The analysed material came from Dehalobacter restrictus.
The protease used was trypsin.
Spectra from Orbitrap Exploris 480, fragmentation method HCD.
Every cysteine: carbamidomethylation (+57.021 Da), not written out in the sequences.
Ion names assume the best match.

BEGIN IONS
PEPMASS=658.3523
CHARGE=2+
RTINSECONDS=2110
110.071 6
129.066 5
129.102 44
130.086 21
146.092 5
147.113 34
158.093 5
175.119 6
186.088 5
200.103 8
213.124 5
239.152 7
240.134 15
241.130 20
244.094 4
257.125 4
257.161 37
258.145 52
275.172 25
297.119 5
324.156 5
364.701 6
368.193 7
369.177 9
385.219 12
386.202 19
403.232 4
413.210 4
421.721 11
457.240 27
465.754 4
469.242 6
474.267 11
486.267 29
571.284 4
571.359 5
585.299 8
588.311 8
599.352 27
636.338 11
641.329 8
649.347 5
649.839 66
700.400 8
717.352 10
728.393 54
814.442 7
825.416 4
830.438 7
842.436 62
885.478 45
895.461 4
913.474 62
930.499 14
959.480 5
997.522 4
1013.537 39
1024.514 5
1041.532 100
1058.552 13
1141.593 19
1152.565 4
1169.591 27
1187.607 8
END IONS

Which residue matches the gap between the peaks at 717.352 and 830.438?
The match is leucine or isoleucine (L/I): gap 113.086, residue mass 113.084.

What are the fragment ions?
y1 +K (147.113) | y2 +Q (275.172) | y3 +Q (403.232) | y4 +A (474.267) | y5 +N (588.311) | y6 +E (717.352) | y7 +I (830.438) | y8 +E (959.480) | y9 +V (1058.552) | b4 (486.267) | b5 +I (599.352) | b6 +E (728.393) | b6^2 (364.701) | b7 +N (842.436) | b7^2 (421.721) | b8 +A (913.474) | b8^2 (457.240) | b9 +Q (1041.532) | b10 +Q (1169.591) | b10^2 (585.299) | y1-H2O (129.102) | y1-NH3 (130.086) | y2-H2O (257.161) | y2-NH3 (258.145) | y3-H2O (385.219) | y3-NH3 (386.202) | y5-NH3 (571.284) | b2-NH3 (241.130) | b4-NH3 (469.242) | b7-NH3 (825.416) | b7-NH3^2 (413.210) | b8-H2O (895.461) | b9-NH3 (1024.514) | b10-NH3 (1152.565) | a5 (571.359) | a6 (700.400) | a7 (814.442) | a8 (885.478) | a9 (1013.537) | a10 (1141.593) | prec-H2O^2 (649.347) | prec-NH3^2 (649.839) | int. NA-CO (158.093) | int. NA (186.088) | int. AQ (200.103) | int. EN (244.094) | int. QQ (257.125)

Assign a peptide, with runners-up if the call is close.
TRVEIENAQQK (0.99)

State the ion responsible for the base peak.
At m/z 1041.532: b9, corresponding to the first 9 residues (TRVEIENAQ), charge 1+.

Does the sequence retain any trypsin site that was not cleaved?
1 skipped, after R2.

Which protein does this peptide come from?
Chaperone protein ClpB (clpB, A0A857DIZ3), residues 484 to 494.

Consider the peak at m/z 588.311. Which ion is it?
The peak at m/z 588.311 is the ion y5, which here means the last 5 residues (NAQQK), charge 1+.